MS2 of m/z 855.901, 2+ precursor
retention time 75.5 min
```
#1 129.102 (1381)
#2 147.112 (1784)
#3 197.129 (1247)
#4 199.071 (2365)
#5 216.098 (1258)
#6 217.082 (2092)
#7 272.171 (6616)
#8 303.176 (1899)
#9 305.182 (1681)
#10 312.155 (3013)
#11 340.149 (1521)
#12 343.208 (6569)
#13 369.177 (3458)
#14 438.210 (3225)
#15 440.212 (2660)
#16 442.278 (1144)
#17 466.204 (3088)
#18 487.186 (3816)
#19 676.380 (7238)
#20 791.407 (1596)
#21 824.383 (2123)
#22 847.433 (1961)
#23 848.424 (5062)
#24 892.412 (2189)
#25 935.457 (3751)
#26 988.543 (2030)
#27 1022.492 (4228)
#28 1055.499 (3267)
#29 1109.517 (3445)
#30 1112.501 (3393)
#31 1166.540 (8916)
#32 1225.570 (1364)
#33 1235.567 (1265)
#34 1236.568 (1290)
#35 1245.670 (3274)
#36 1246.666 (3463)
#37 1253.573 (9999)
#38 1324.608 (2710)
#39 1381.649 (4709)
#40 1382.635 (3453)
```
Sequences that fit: {"ESLGASGSSSGN(+0.98)SFVAPR": "firm"}
PTMs: deamidation on N12
Explained intensity: 64%
Cleavages seen: 14 of 17
Residues the ladder does not order: E1-S2, S13-F14, P17-R18
Assignments:
ion	m/z
b2-H2O	199.071
int. GAS	216.098
b2	217.082
y2	272.171
b3-H2O	312.155
y3	343.208
b4-H2O	369.177
b5-H2O	440.212
y4	442.278
y6	676.380
y7	791.407
y8	848.424
y9	935.457
y10	1022.492
y11	1109.517
y12	1166.540
y13-H2O	1235.567
y13-H2O M+1	1236.568
y13	1253.573
y14	1324.608
y15	1381.649

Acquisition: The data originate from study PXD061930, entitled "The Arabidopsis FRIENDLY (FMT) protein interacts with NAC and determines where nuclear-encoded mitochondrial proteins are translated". The biological source of the sample is Arabidopsis thaliana. The proteins had been digested by trypsin. The mass spectrometer used for acquisition was Q Exactive Plus.